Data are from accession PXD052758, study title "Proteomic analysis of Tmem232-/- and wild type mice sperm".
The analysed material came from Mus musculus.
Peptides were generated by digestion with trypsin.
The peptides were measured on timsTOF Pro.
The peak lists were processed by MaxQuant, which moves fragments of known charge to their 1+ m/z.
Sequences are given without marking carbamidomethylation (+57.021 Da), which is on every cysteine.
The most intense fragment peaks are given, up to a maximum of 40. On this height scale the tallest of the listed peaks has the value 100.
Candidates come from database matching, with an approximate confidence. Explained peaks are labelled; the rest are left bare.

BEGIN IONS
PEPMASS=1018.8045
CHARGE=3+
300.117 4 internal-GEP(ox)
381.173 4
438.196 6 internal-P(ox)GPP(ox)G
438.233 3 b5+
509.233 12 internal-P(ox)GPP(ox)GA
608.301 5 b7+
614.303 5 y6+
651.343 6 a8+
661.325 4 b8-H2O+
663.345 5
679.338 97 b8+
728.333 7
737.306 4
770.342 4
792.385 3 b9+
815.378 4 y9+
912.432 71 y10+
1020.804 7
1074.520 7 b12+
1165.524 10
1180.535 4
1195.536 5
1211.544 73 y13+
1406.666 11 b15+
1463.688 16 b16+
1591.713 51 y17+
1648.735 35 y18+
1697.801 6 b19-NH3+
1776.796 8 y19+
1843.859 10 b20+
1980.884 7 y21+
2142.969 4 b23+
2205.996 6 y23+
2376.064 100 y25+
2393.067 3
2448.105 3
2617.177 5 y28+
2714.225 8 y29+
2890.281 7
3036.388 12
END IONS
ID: GLP(ox)GPP(ox)GAP(ox)GPQGFQGPPGEP(ox)GEPGGSGPMGPR
Chance of being right: 0.35